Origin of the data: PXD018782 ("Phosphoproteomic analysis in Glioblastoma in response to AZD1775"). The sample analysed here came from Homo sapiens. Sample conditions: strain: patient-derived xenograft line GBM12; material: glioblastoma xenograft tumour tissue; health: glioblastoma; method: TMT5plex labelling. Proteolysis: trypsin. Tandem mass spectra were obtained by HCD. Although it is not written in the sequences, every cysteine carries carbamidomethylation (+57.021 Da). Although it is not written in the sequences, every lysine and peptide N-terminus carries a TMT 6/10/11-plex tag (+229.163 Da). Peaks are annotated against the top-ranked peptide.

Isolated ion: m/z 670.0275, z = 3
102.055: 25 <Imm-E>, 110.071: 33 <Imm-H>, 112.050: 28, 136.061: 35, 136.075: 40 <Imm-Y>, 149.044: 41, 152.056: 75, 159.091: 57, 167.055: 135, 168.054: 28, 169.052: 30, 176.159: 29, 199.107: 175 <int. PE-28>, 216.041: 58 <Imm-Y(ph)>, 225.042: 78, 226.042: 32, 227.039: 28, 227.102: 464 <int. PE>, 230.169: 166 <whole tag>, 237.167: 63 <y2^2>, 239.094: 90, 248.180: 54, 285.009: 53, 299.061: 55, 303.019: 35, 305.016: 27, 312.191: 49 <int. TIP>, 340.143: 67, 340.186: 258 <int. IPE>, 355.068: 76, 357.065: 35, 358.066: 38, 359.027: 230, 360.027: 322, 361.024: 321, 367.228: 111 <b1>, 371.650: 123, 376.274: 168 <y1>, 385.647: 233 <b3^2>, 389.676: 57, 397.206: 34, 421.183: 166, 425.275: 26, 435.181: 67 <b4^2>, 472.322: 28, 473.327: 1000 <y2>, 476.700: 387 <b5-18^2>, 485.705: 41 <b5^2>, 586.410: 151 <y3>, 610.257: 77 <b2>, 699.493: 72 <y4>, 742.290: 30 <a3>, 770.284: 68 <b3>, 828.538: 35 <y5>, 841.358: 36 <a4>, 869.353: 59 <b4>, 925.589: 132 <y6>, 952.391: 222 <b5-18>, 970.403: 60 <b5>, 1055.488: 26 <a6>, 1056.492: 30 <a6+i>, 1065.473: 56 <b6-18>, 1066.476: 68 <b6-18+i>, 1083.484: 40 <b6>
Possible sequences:
1. HY(ph)CVTIPEILPK [almost certain]
PTMs: phosphorylation on Y2; Monoisotopic mass: 2007.0670 Da; Precursor error: -3.2 ppm; Matched intensity: 65%; Cleavages seen: 11 of 11; Species: Homo sapiens; Precursor neutral mass: 2007.061 Da; Order not fixed by the main ion series: none